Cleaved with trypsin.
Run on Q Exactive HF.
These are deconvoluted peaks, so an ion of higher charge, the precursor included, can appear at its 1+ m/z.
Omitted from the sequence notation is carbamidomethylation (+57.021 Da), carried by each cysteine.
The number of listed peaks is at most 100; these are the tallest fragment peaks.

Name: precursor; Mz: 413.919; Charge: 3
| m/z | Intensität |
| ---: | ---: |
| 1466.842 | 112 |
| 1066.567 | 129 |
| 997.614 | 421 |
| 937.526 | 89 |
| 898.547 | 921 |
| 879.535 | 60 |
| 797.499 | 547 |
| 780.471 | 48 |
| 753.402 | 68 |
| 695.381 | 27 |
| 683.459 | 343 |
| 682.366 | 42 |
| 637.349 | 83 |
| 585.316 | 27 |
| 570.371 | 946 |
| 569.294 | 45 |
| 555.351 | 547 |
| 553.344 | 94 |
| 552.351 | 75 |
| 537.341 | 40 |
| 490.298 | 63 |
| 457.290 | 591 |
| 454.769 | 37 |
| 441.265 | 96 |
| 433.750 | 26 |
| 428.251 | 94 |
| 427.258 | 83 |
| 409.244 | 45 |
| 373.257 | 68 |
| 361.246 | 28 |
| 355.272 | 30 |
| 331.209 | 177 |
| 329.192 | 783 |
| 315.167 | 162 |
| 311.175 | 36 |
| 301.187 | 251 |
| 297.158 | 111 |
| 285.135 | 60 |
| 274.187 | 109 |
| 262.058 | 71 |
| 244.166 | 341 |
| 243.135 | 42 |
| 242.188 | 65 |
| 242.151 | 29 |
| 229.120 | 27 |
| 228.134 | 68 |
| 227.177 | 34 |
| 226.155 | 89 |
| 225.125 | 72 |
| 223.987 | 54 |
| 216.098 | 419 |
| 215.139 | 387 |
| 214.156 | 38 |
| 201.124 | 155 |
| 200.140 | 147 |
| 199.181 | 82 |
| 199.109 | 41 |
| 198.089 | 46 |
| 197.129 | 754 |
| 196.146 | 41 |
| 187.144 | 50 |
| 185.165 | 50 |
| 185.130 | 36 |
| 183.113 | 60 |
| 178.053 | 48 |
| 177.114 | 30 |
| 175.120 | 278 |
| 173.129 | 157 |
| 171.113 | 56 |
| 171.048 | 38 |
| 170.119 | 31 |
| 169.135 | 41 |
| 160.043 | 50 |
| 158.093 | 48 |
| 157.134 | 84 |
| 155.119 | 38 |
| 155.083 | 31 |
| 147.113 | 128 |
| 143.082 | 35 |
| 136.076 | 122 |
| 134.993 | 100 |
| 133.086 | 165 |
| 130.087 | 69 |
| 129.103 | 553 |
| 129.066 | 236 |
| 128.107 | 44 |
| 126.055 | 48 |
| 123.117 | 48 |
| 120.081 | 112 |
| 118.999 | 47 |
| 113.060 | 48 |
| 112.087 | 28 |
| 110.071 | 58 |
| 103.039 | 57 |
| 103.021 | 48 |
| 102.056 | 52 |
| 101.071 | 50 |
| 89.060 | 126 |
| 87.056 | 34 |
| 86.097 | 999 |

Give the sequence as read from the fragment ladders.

Precursor at m/z 413.919 and 3+, hence neutral mass 1238.735 Da.

y series, read from the C-terminus, beginning at water plus a proton (19.018):
y1 175.120: +156.102 = R
y3 329.192: +154.072 = perhaps G + P (order unknown)
y4 457.290: +128.098 = K
y5 570.371: +113.081 = L/I
y6 683.459: +113.088 = L/I
y7 797.499: +114.040 = N
y8 898.547: +101.048 = T
y9 997.614: +99.067 = V
Spacing between the final y ion and MH+: 242.13 = perhaps E + L/I, or K + N (order unknown)

That gives [gap 242.13]VTNLLK[gap 154.072]R; these steps do not settle the rest. L stands for leucine or isoleucine, which have the same mass.

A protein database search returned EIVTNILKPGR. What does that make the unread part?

EI weighs 242.127, for the gap of 242.13.
PG weighs 154.074, for the gap of 154.072.
Peptide mass: 1238.735 Da (calculated).

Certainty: confident
Annotation: 86.097 (imm. L/I); 570.371 (y5+); 898.547 (y8+); 329.192 (y3+); 457.290 (y4+); 797.499 (y7+); 997.614 (y9+); 216.098 (int. TN); 215.139 (a2+); 683.459 (y6+); 175.120 (y1+); 315.167 (int. VTN); 173.129 (int. VT-CO); 201.124 (int. VT); 200.140 (int. NI-CO); 297.158 (int. VTN-H2O); 441.265 (y8-NH3++); 428.251 (int. IVTN); 553.344 (y5-NH3+); 226.155 (int. KP); 199.181 (int. IL-CO); 225.125 (b2-H2O+); 228.134 (int. NI); 242.188 (int. LK); 490.298 (y9-H2O++); 183.113 (int. VT-H2O); 102.056 (a1+); 780.471 (y7-NH3+); 158.093 (y1-NH3+); 198.089 (int. TN-H2O); 243.135 (b2+); 87.056 (imm. N); 227.177 (int. IL); 155.083 (int. PG); 355.272 (int. ILK); 112.087 (imm. R-NH3)